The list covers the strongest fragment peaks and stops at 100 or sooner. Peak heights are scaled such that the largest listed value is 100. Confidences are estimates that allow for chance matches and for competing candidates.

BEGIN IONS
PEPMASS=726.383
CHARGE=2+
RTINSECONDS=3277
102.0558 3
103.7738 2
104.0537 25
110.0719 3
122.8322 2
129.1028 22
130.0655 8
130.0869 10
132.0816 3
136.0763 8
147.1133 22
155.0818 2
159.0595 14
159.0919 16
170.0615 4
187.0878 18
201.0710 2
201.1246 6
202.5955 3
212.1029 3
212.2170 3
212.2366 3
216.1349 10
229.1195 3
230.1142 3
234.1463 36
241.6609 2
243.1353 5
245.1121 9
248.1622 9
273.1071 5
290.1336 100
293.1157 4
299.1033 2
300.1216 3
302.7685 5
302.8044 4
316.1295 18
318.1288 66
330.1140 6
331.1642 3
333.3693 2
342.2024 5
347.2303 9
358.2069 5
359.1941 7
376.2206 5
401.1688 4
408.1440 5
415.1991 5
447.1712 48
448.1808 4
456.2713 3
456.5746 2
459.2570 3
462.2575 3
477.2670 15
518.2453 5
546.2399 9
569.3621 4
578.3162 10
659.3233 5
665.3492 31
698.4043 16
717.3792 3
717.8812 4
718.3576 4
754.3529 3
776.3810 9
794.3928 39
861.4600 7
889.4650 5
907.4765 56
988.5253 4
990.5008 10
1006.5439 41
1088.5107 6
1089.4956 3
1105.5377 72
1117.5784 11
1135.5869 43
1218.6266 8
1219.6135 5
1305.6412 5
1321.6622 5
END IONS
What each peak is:
* 147.11 = y1
* 234.15 = y2
* 347.23 = y3
* 462.26 = y4
* 754.35 = y6
* 456.27 = b3
* 569.36 = b4
* 698.40 = b5
* 861.46 = b6
* 990.50 = b7
* 1105.54 = b8
* 1218.63 = b9
* 1305.64 = b10
* 129.10 = y1-H2O
* 130.09 = y1-NH3
* 216.13 = y2-H2O
* 1088.51 = b8-NH3
* 717.38 = prec-H2O 2+
* 408.14 = int YED
* 102.06 = Imm-E
* 136.08 = Imm-Y
* 159.09 = Imm-W
* 717.88 = prec-H2O 2+ iso1
Possible sequences:
- RLWLEYEDISK (99%)
PTMs: none; Formula: C67H102N16O20; Theoretical neutral mass: 1450.7456 Da; Explained intensity: 28%; Cleavages seen: 8 of 10; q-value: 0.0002
Likely co-fragmented peptide: MWEVLESTTQTK, 2+, precursor 726.86. Ions: y2 248.16, b2 318.13, y3 376.22, b3 447.17, y4 477.27, b4 546.24, y5 578.32, b5 659.32, y6 665.35, y7 794.39, y8 907.48, y9 1006.54, y10 1135.59, y11 1321.66

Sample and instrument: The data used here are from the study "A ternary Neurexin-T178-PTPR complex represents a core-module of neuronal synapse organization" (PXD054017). The study covers Mus musculus and Rattus norvegicus. enzyme=trypsin. The spectra were recorded with HCD fragmentation.